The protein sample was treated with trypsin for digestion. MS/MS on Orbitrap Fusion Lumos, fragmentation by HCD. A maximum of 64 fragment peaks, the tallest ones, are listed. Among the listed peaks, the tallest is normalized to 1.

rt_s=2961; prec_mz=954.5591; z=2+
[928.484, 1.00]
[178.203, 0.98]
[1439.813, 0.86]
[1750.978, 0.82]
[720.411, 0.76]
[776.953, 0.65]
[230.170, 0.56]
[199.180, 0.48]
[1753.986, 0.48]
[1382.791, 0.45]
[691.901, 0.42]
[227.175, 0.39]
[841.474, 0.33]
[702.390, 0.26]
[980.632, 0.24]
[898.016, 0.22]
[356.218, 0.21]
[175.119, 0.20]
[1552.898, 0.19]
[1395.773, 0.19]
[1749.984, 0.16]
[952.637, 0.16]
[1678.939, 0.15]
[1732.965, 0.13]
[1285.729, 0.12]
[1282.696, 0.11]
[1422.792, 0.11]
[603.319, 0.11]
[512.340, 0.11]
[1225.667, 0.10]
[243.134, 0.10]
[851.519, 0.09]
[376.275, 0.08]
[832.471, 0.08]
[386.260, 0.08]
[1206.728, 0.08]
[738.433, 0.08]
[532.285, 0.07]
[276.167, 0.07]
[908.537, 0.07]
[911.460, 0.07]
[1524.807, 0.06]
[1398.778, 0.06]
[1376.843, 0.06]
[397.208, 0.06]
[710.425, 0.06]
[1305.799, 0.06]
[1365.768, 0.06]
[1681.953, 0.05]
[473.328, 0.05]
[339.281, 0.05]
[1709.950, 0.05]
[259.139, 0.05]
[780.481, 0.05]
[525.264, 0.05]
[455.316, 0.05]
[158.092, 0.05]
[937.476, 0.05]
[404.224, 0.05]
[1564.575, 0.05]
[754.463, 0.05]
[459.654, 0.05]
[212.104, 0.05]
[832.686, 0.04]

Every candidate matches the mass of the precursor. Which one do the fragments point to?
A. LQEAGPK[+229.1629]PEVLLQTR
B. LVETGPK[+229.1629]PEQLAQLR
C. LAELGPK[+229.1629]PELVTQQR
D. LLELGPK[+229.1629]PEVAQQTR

D, sequence LLELGPK[+229.1629]PEVAQQTR. Tally of matched b and y ions: 4 for A, 2 for B, 4 for C and 23 for D.

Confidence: 99%
What each peak is: 175.119 (y1 +R) | 276.167 (y2 +T) | 404.224 (y3 +Q) | 532.285 (y4 +Q) | 603.319 (y5 +A) | 702.390 (y6 +V) | 928.484 (y8 +PE) | 1285.729 (y9 +K[+229.1629]) | 1382.791 (y10 +P) | 691.901 (y10++) | 1439.813 (y11 +G) | 720.411 (y11++) | 1552.898 (y12 +L) | 776.953 (y12++) | 1681.953 (y13 +E) | 841.474 (y13++) | 898.016 (y14++ +L) | 227.175 (b2 +LL) | 356.218 (b3 +E) | 980.632 (b7) | 1206.728 (b9 +PE) | 1305.799 (b10 +V) | 1376.843 (b11 +A) | 158.092 (y1-NH3) | 259.139 (y2-NH3) | 911.460 (y8-NH3) | 1365.768 (y10-NH3) | 1422.792 (y11-NH3) | 832.471 (y13-H2O++) | 199.180 (a2) | 952.637 (a7) | 243.134 (internal LE) | 397.208 (internal ELGP) | 455.316 (internal PK[+229.1629]) | 512.340 (internal GPK[+229.1629]) | 525.264 (internal PEVAQ) | 780.481 (internal PK[+229.1629]PEV) | 851.519 (internal PK[+229.1629]PEVA) | 230.170 (intact tag)